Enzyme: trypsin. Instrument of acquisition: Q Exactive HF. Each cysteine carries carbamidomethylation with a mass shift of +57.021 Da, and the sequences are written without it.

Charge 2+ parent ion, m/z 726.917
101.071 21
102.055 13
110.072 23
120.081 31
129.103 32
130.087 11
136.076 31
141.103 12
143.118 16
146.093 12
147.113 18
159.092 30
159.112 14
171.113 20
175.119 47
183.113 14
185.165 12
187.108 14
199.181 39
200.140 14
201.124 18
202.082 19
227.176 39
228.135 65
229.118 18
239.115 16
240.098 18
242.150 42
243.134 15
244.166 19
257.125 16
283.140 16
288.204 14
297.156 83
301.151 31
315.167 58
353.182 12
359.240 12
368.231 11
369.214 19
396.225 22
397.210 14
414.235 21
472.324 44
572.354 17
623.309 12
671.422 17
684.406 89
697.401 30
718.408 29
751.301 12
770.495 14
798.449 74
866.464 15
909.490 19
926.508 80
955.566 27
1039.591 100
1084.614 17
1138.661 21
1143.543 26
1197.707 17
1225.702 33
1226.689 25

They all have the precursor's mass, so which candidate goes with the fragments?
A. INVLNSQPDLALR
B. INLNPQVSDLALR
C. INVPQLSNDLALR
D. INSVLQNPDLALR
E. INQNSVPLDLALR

INSVLQNPDLALR, labeled D. The counts of b and y ions that match are 8 for A, 7 for B, 7 for C, 13 for D and 7 for E.

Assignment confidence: high, 99%
Assignments:
101.071: imm Q
159.112: internal-SV-CO
175.119: y1
187.108: internal-SV
200.140: a2
201.124: internal-DL-CO
202.082: internal-NS
228.135: b2
229.118: internal-DL
242.150: internal-LQ
283.140: internal-NSV-H2O
288.204: y2
297.156: b3-H2O
301.151: internal-NSV
315.167: b3
359.240: y3
396.225: b4-H2O
397.210: b4-NH3
414.235: b4
472.324: y4
684.406: y6
798.449: y7
926.508: y8
1039.591: y9
1138.661: y10
1225.702: y11